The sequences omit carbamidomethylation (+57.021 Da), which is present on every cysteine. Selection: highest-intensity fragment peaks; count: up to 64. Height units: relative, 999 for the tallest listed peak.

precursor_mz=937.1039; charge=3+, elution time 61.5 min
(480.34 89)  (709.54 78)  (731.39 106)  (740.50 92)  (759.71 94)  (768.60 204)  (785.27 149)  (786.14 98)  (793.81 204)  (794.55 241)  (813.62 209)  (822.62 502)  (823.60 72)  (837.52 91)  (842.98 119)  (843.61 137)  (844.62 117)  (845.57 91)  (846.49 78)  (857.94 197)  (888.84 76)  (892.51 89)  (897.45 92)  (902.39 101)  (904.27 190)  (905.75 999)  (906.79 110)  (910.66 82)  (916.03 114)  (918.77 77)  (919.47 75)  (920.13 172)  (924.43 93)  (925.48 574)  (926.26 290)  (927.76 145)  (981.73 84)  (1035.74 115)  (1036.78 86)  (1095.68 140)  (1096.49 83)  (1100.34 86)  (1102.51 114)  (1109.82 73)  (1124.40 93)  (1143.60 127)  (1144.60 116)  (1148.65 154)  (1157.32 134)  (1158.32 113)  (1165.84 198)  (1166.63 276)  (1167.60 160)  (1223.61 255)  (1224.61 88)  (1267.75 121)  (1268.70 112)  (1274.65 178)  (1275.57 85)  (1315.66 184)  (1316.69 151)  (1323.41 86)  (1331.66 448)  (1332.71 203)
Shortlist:
#1 HTGPGILSM(+15.99)ANAGPNTN(+0.98)GSQ(+0.98)FFICTAK (0.60)
Measured neutral mass: 2808.290 Da
Peaks accounted for:
* 1102.51 = y9
* 1274.65 = y11
* 793.81 = y14(2+)
* 822.62 = y15(2+)
* 857.94 = y16(2+)
* 1124.40 = y21(2+)
* 910.66 = b9
* 981.73 = b10
* 1095.68 = b11
* 1166.63 = b12
* 1223.61 = b13
* 768.60 = b16(2+)
* 1109.82 = b22(2+)
* 1331.66 = b26(2+)
* 892.51 = b9-18
* 1148.65 = b12-18
* 888.84 = b19-18(2+)
* 1096.49 = b11+i
* 1167.60 = b12+i
* 1224.61 = b13+i
* 1275.57 = y11+i

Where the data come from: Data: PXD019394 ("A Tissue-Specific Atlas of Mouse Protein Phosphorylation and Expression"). Species sampled: Mus musculus. Conditions of this sample: run type: fraction series; material: brain; extract: whole proteome, in-gel tryptic digest; fraction: 11. Proteins were proteolysed with trypsin. The spectra come from LTQ Orbitrap, and fragmentation was by CID. The fragment scans are low resolution (about ±0.5 m/z).